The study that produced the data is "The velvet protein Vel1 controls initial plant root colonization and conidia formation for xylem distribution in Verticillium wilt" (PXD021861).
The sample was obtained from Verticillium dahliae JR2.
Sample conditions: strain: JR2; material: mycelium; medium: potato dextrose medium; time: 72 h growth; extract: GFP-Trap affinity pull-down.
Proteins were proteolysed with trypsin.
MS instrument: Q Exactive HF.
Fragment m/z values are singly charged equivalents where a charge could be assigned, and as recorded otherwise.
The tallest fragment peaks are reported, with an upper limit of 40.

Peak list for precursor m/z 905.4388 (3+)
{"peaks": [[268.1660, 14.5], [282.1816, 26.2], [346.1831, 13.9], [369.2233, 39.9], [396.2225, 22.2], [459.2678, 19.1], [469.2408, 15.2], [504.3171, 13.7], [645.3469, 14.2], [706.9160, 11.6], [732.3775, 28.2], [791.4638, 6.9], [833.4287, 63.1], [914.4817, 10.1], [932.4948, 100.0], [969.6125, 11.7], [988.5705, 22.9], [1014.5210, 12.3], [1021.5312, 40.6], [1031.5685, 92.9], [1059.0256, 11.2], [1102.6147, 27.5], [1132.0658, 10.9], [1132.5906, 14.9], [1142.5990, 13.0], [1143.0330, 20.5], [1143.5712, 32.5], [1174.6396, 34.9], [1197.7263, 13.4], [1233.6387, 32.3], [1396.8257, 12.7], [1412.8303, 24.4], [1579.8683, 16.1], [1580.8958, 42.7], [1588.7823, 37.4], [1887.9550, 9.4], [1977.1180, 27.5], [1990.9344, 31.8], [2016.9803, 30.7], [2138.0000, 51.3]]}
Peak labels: nothing assigned
Assignment: not identified
Precursor neutral mass: 2713.295 Da